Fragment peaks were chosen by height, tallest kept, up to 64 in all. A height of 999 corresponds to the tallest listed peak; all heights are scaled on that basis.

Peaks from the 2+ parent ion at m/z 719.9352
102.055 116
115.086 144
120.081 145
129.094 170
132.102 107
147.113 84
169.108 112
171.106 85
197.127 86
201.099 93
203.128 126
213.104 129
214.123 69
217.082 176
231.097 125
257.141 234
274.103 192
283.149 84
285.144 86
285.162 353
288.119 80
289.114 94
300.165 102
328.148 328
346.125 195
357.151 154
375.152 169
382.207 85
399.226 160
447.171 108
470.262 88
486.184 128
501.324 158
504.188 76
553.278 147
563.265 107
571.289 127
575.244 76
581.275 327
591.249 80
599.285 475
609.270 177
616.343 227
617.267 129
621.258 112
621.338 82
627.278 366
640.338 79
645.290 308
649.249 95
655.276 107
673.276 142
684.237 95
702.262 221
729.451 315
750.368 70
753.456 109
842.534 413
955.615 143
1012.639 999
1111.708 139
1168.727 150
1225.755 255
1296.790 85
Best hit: AAAGGVGLILDQLLK
Chance of being right: 0.99
Calculated monoisotopic mass: 1437.8555 Da; Error: +0.2 ppm; Share of listed intensity explained: 26%; Bonds covered: 9 of 14; Cleavage: one end was not made by the enzyme
Assignments:
147.11	y1
729.45	y6
842.53	y7
955.62	y8
1012.64	y9
1111.71	y10
1168.73	y11
1225.76	y12
1296.79	y13
115.09	a2
470.26	internal-ILDQ

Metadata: enzyme=trypsin.